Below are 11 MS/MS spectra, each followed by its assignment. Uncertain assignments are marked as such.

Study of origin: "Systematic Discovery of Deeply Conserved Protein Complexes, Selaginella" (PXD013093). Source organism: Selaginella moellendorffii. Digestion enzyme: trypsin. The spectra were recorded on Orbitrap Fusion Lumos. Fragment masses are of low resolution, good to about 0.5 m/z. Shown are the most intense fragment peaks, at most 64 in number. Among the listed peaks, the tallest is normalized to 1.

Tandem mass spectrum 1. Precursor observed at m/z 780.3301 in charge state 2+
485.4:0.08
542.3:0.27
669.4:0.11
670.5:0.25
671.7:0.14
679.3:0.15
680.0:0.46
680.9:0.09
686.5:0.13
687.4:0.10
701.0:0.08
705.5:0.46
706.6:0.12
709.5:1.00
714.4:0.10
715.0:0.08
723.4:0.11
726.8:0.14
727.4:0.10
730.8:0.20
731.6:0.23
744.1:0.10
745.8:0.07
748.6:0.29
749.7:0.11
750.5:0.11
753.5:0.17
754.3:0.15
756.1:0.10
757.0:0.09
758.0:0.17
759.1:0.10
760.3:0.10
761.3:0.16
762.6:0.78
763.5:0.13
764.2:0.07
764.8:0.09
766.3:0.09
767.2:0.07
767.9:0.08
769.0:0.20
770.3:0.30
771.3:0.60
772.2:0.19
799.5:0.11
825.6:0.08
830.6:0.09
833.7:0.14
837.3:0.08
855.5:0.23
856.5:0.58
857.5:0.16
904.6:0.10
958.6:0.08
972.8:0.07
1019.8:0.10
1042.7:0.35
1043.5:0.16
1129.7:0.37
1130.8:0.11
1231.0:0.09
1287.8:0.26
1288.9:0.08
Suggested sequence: NSAGTSWGEQGYM[Oxidation]R - 0.99
PTMs: oxidation on M13
Mass error: -0.9 ppm
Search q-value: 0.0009
Residues the ladder does not order: N1-S2, G4-T5, Y12-R14
Peak labels:
485.4	y3
542.3	y4
670.5	y5
671.7	y5 isotope
680.0	y12^2
686.5	b7-H2O
771.3	parent-H2O^2
799.5	y6
856.5	y7
857.5	y7 isotope
1042.7	y8
1043.5	y8 isotope
1129.7	y9
1130.8	y9 isotope
1287.8	y11
1288.9	y11 isotope

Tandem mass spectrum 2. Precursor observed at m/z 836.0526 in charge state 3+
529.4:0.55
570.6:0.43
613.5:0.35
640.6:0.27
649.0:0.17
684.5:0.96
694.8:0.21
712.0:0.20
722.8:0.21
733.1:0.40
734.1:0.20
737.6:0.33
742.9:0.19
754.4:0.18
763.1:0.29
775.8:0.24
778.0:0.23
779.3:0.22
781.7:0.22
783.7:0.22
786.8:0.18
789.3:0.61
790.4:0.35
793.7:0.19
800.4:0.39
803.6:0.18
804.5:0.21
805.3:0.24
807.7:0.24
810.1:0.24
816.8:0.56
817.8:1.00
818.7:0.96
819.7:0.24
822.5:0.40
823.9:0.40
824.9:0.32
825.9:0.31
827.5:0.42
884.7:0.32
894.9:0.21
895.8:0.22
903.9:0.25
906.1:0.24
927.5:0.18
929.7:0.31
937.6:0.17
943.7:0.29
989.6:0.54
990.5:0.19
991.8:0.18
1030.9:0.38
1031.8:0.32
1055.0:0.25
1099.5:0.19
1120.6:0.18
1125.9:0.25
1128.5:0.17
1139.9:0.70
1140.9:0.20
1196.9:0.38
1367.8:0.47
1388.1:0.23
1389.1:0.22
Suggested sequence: DGHEITFHEDGEPIIDGDPGDLK - 0.90
PTMs: none
Mass error: +2.5 ppm
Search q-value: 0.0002
Protein: DnaJ protein ERDJ3B (SELMODRAFT_109399, D8S5R4)
Organism: Selaginella moellendorffii
Residues the ladder does not order: D1-H3, E4-T6, E9-E12, G17-D18, P19-K23
Peak labels:
529.4	y5
570.6	y11^2
684.5	b12^2
733.1	b13^2
800.4	b7
816.8	y8
894.9	b16-H2O^2
903.9	b16^2
927.5	y17^2
929.7	y9
937.6	b8
989.6	b18^2
1099.5	y20^2
1139.9	y11
1140.9	y11 isotope
1367.8	b12

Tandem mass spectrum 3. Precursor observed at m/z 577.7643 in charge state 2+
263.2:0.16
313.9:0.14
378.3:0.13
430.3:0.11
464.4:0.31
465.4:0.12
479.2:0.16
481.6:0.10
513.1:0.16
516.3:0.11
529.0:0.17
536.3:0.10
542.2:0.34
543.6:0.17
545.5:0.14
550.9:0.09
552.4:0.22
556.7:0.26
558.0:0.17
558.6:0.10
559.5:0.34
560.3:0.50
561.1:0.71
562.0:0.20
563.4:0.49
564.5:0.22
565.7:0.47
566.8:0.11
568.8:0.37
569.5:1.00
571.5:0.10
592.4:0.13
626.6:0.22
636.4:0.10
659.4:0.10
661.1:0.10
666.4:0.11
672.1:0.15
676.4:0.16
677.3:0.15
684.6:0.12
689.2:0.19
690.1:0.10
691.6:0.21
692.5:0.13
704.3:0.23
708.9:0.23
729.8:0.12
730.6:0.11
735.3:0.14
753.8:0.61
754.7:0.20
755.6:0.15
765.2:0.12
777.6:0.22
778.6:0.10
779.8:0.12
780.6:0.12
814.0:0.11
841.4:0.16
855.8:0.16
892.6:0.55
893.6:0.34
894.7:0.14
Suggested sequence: DFDTIVSDDK - 0.99
PTMs: none
Mass error: +0.1 ppm
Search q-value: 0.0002
Protein: RNA-binding protein 8A (SELMODRAFT_100512, D8RS01)
Organism: Selaginella moellendorffii
Residues the ladder does not order: D1-F2, S7-K10
Peak labels:
263.2	b2
378.3	b3
464.4	y4
465.4	y4 isotope
479.2	b4
563.4	y5
564.5	y5 isotope
568.8	parent-H2O^2
592.4	b5
676.4	y6
691.6	b6
777.6	y7
892.6	y8

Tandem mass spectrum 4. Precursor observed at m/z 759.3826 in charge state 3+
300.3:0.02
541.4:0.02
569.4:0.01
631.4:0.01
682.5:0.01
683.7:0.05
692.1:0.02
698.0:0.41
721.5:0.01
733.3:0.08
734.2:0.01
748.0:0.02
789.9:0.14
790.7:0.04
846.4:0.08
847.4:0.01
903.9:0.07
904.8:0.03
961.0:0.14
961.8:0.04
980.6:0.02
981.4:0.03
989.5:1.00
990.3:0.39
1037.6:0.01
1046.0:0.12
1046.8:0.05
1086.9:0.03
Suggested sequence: DAIGNDILVTEWLASHPPGDR - 0.90
PTMs: none
Mass error: +1.2 ppm
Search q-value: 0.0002
Residues the ladder does not order: D1-A2, I3-N5, T10-R21
Peak labels:
683.7	y12^2
733.3	y13^2
789.9	y14^2
846.4	y15^2
903.9	y16^2
1046.0	y19^2

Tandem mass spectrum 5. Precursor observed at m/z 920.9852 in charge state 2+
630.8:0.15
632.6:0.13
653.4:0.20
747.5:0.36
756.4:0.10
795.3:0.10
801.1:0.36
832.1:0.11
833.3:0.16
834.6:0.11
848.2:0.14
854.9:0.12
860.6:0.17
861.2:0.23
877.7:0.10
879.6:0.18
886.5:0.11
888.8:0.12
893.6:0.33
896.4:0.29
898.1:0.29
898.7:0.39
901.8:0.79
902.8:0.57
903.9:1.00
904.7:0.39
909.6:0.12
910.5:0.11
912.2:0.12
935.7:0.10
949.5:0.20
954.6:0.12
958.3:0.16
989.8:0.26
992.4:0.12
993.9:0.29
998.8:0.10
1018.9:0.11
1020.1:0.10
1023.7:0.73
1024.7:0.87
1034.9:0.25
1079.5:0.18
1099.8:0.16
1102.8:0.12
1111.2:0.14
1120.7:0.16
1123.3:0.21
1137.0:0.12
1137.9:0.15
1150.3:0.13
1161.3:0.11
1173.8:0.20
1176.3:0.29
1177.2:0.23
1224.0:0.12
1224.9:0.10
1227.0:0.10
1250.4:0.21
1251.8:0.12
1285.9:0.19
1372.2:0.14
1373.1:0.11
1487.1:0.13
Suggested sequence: ELLDFSIYLDISDAVK - 0.90
PTMs: none
Mass error: +2.9 ppm
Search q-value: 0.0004
Residues the ladder does not order: E1-I7, D10-K16
Peak labels:
747.5	y7
860.6	y8
912.2	parent-H2O^2
1023.7	y9

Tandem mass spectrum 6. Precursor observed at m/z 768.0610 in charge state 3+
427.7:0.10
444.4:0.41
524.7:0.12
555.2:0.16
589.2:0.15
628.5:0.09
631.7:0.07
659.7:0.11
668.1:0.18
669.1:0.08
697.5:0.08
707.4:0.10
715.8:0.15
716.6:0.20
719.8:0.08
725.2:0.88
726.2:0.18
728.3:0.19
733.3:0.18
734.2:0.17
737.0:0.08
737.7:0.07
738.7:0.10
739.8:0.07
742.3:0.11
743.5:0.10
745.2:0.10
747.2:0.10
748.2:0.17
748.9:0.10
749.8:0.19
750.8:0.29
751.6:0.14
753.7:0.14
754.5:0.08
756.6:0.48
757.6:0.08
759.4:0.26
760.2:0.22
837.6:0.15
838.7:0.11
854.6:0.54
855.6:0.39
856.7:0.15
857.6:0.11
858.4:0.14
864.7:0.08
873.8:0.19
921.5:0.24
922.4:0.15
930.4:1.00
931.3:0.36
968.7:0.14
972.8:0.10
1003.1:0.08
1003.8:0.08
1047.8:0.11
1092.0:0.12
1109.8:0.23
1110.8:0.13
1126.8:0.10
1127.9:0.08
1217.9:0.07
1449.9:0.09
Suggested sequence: AARPPTNEPIEGTNPEALPAEK - 0.90
PTMs: none
Mass error: +0.5 ppm
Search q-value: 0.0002
Residues the ladder does not order: A1-E8, P9-I10, G12-T13, P15-A17, P19-K22
Peak labels:
444.4	y4
589.2	b11^2
628.5	y6 or y12^2
668.1	b13^2
725.2	b14^2
837.6	b8
854.6	y8
864.7	b17-H2O^2
873.8	b17^2
930.4	b18^2
968.7	y9
1047.8	b10
1126.8	y11
1127.9	y11 isotope

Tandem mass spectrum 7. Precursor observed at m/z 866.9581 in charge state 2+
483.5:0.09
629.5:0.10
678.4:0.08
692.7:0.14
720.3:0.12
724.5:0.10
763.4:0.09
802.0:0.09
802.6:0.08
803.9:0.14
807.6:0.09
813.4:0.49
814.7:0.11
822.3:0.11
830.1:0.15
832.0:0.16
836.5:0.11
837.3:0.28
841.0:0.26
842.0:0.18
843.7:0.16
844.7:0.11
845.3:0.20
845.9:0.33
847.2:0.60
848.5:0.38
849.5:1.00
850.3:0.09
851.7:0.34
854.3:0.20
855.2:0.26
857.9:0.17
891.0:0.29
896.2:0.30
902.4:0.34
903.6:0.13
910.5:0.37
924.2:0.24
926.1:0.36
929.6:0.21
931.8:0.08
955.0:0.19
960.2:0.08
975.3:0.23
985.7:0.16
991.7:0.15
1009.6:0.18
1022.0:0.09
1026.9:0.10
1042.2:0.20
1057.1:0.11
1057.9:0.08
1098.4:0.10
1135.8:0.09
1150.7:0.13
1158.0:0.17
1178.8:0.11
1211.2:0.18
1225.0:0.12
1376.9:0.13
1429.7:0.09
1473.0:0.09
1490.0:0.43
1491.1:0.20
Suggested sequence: DYVEAVLNSLSANIPK - 0.55; else ELLFHTDILEAFQR picked at isotope +1 - 0.10
The evidence is split between these peptides.
Peak labels, assuming the first:
629.5	y6
678.4	y13^2
724.5	y7-H2O
857.9	parent-H2O^2
1376.9	b13

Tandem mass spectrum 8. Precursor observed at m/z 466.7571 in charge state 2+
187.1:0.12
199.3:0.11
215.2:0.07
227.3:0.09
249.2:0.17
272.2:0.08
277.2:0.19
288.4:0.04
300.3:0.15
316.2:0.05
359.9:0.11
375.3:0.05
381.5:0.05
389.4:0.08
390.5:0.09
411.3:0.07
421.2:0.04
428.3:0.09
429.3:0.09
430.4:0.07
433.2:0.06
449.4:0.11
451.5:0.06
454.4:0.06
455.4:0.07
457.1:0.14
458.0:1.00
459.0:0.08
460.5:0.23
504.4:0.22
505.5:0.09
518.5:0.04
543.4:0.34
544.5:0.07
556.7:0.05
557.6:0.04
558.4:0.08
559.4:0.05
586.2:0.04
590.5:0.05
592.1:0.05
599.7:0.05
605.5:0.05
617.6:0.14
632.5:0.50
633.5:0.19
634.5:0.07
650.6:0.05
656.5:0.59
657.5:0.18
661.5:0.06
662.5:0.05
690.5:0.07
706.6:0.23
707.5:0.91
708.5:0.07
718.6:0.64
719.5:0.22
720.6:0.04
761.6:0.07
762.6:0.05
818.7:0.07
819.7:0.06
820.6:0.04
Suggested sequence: DVTLESLR - 0.95
PTMs: none
Mass error: +2.3 ppm
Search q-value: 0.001
Residues the ladder does not order: D1-V2, S6-R8
Peak labels:
187.1	a2
215.2	b2
316.2	b3
359.9	y6^2
375.3	y3
411.3	b4-H2O
458.0	parent-H2O^2
504.4	y4
505.5	y4 isotope
558.4	b5
617.6	y5
718.6	y6
719.5	y6 isotope

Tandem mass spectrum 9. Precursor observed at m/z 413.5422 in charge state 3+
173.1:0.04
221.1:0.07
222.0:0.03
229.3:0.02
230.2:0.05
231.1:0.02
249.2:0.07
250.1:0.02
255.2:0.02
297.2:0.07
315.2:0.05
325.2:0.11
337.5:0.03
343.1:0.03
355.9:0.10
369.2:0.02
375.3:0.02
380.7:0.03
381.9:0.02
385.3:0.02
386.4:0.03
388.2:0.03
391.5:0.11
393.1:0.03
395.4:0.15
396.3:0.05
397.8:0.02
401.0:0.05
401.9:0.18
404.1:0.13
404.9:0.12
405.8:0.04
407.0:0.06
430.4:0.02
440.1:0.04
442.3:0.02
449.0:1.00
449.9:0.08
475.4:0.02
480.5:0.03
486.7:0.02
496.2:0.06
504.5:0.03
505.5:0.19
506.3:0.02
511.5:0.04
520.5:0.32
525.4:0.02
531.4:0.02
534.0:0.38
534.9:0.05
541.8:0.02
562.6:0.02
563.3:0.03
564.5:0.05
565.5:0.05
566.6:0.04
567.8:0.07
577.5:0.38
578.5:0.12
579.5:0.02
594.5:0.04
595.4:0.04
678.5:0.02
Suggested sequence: DGGIDAVIDHAR - 0.99
PTMs: none
Mass error: -0.3 ppm
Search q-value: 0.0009
Protein: PCI domain-containing protein (SELMODRAFT_231540, D8RHS0)
Organism: Selaginella moellendorffii
Residues the ladder does not order: D1-G2, V7-R12
Peak labels:
173.1	b2
230.2	b3
325.2	b4-H2O
343.1	b4
355.9	y6^2
391.5	y7^2
449.0	y8^2
505.5	y9^2
534.0	y10^2

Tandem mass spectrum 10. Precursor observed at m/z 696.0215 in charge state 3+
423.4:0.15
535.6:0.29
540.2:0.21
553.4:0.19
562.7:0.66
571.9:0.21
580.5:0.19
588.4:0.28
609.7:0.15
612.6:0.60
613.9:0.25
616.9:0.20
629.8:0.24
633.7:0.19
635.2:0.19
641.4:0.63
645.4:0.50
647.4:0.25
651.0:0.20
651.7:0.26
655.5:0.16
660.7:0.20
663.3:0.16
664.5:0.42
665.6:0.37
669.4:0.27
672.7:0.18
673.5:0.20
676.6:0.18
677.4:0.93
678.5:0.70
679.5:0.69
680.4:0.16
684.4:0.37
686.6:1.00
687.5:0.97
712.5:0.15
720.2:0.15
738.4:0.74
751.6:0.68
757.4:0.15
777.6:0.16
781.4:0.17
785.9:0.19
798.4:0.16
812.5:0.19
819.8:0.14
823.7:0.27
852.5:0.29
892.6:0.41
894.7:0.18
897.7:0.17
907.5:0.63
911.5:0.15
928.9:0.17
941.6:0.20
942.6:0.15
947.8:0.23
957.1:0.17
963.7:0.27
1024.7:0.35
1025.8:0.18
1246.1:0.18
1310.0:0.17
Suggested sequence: IAIEGQPDSIVADIENM[Oxidation]VR - 0.90
PTMs: oxidation on M17
Mass error: +0.7 ppm
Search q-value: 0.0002
Protein: Uncharacterized protein DL1A-1 (DL1A-1, D8SVZ5)
Organism: Selaginella moellendorffii
Residues the ladder does not order: I1-Q6, P7-S9, E15-R19
Peak labels:
553.4	b11-H2O^2
562.7	b11^2
588.4	y10^2
612.6	b6
647.4	y5-NH3
655.5	b13^2
664.5	y5
777.6	y6
892.6	y7
947.8	b18-H2O^2
963.7	y8
1024.7	b10
1025.8	b10 isotope
1310.0	b13

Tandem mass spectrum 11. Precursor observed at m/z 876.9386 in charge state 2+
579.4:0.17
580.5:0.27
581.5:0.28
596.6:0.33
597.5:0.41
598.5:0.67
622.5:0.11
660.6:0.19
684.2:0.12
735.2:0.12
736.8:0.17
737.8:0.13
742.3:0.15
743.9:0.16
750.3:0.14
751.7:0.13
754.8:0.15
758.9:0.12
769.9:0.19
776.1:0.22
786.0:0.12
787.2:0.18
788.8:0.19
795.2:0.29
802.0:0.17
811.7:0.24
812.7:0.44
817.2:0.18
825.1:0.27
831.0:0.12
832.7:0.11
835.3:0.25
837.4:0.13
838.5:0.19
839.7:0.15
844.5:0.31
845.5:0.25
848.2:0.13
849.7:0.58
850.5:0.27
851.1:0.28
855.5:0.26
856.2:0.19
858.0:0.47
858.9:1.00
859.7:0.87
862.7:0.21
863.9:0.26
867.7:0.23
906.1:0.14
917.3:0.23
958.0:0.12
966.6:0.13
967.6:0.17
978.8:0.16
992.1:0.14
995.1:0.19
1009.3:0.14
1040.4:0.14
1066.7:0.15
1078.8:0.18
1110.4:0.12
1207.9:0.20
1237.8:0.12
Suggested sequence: LESTDETQLNFLQSK - 0.90
PTMs: none
Mass error: +2.8 ppm
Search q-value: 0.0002
Residues the ladder does not order: L1-D5, T7-Q8, F11-K15
Peak labels:
622.5	y5
736.8	y6
849.7	y7
850.5	y7 isotope
1078.8	y9
1207.9	y10